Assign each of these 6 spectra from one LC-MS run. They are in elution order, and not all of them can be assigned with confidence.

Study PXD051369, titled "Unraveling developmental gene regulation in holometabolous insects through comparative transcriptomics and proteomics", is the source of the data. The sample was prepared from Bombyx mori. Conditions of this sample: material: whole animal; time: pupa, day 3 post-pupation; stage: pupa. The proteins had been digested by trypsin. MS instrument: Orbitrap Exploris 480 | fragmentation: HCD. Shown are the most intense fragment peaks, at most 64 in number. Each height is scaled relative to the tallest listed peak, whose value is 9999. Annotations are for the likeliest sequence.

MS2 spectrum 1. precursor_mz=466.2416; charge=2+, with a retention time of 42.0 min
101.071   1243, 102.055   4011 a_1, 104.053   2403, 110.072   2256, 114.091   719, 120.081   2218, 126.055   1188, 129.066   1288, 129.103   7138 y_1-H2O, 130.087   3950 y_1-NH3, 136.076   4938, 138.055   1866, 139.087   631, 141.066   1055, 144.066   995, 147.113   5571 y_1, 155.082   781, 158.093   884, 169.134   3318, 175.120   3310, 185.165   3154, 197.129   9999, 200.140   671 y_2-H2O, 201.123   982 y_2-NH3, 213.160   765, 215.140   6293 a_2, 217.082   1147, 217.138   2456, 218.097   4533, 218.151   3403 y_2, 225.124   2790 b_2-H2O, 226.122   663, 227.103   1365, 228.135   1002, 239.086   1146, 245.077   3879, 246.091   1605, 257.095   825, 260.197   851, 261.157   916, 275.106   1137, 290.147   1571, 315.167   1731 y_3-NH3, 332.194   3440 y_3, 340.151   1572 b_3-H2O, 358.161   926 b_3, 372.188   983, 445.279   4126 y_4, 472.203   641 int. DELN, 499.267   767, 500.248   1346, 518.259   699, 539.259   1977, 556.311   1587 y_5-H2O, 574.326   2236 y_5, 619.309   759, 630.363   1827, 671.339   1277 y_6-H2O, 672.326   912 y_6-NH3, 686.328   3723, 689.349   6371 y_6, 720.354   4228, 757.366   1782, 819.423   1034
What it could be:
#1 ELDELNAK | 98%
PTMs: none
Calculated monoisotopic mass: 930.4658 Da
Intensity explained: 41%
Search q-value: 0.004

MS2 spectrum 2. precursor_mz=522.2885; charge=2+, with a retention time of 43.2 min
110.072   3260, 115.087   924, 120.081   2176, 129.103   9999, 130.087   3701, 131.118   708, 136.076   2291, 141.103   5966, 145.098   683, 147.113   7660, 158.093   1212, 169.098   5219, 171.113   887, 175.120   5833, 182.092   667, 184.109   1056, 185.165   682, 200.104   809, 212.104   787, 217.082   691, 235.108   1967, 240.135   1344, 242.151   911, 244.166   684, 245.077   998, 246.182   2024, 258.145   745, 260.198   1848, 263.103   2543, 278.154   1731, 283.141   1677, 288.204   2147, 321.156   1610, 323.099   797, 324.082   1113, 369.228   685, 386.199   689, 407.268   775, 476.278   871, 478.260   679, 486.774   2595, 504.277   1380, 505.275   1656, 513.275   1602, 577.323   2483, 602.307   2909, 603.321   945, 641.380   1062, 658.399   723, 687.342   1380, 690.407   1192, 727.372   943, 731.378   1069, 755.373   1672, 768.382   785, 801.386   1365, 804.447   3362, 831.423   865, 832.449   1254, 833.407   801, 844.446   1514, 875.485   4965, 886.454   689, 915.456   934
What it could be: unknown

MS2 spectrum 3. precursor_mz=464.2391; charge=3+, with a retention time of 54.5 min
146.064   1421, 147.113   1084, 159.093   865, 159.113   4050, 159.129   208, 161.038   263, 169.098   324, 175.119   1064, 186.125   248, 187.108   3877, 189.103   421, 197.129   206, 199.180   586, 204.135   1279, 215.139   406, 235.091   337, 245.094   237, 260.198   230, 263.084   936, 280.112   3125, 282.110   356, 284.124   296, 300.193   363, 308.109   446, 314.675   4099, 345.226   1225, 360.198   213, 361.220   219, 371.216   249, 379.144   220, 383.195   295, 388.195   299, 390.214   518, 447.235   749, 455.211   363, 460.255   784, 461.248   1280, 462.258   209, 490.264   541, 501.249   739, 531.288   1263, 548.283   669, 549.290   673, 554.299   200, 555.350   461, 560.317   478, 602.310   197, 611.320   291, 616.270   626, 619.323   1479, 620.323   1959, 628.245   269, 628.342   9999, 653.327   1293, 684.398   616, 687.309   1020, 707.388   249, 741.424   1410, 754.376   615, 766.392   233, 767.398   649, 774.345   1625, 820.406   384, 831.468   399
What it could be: not identified
Several fragments fit a peptide of similar m/z: C[Carbamidomethyl]FATGWGK [z=2] - y_1 147.113, y_2 204.135, b_2 308.109, b_3 379.144, y_3 390.214, y_4 447.235, y_5 548.283, y_6 619.323, y_7 766.392

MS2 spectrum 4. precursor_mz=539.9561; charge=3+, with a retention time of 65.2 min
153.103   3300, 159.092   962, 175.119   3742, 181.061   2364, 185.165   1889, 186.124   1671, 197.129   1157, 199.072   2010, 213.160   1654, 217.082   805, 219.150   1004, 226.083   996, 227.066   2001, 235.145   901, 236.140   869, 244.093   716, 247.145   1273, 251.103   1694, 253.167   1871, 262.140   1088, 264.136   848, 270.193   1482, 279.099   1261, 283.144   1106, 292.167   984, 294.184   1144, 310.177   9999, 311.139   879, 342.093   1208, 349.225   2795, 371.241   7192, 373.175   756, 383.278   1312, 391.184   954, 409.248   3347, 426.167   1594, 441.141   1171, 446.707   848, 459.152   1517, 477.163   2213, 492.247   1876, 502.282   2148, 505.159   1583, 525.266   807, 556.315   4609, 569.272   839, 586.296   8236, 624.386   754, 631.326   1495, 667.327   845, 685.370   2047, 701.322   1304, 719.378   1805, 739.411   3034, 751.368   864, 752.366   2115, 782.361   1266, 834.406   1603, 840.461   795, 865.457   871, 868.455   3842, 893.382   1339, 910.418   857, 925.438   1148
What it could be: not identified

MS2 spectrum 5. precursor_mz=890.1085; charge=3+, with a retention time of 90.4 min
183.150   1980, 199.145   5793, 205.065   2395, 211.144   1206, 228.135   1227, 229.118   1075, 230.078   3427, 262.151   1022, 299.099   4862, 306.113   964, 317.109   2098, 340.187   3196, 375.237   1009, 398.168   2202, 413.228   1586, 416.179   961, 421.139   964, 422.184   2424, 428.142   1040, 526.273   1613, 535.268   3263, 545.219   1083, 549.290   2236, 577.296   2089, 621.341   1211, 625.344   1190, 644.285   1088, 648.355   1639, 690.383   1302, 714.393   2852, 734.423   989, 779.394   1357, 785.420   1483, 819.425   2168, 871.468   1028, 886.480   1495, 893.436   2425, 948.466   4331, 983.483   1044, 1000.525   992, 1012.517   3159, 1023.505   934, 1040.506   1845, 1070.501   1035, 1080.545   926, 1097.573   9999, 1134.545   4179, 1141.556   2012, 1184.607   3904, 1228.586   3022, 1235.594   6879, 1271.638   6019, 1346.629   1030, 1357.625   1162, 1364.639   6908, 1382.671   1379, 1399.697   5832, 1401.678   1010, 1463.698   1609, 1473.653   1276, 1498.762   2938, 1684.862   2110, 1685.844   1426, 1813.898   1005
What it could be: no reliable match
Several fragments fit a peptide of similar m/z: NDSVETWEEISDTVR [z=2] - b_2 230.078, b_3 317.109, y_3 375.237, b_4 416.179, b_5 545.219, y_5 577.296, y_6 690.383, y_7 819.425, y_8 948.466, y_9 1134.545, y_10 1235.594, y_11 1364.639, y_12 1463.698

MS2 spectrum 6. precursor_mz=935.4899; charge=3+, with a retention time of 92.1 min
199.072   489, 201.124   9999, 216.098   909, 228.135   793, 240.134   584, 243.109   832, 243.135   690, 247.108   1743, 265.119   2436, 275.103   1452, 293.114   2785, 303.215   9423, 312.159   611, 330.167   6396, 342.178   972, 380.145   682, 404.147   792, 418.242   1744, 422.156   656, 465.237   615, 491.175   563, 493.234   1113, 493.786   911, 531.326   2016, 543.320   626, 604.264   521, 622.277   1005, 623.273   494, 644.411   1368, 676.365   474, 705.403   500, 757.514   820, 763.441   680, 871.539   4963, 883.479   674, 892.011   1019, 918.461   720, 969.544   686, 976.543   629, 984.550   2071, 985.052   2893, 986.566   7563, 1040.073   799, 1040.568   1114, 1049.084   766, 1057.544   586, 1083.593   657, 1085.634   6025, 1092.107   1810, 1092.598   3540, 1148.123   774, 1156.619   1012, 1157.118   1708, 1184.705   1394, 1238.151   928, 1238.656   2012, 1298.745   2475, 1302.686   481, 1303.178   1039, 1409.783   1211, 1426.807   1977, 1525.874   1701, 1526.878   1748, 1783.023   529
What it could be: no reliable match